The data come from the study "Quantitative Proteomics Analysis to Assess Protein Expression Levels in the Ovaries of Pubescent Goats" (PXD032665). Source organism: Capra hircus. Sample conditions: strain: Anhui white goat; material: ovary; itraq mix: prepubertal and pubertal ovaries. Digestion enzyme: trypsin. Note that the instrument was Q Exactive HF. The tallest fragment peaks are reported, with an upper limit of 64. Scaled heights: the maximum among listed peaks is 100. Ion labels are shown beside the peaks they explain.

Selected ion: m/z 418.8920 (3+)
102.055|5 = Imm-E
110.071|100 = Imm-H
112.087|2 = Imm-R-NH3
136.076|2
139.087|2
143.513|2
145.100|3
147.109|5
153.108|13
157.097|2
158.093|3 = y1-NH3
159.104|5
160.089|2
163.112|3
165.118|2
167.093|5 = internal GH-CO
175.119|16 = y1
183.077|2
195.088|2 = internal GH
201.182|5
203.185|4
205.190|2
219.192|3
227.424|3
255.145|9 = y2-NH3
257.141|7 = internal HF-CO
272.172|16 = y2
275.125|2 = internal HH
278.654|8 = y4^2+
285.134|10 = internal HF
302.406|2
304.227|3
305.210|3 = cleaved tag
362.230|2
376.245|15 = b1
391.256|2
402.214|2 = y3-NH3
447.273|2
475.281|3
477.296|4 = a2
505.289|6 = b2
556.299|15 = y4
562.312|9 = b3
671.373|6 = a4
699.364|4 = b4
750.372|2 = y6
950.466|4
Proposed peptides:
#1 [iTRAQ8plex]-AEGHHFPR [confident]
Modified residues: an iTRAQ 8-plex tag on the N-terminus | Formula: C49[13C]7H83N18[15N]O14 | Monoisotopic mass: 1253.6572 Da | Error: -2.4 ppm | Explained intensity: 76% | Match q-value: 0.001 | Neutral mass: 1253.654 Da | Residues the ladder does not order: H5-F6